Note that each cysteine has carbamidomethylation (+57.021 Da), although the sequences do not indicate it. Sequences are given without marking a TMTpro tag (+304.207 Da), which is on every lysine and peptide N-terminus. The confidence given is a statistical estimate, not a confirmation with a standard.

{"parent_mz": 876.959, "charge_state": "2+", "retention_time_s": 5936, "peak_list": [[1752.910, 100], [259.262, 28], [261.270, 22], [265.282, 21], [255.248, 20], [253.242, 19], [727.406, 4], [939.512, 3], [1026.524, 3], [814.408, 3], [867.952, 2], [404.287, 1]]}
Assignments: 939.512 y5, 1026.524 y6, 404.287 b1, 814.408 b4, 867.952 parent-18^2, 1752.910 parent
Best candidate: VCYSPDFEK (probable)
Molecular formula: C67[13C]14H123N13[15N]4O23S; Cleavages seen: 3 of 8; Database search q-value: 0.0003; Order not shown by the fragments: C2-Y3, P5-K9

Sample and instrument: Sampled organism(s): Cricetulus griseus. Experimental condition: run type: fraction series; strain: CHO-K1 GS; material: cells; extract: tryptic peptides, high pH reversed-phase fraction; fraction: fraction 3. The sample was digested using trypsin. Spectrometer: timsTOF Pro.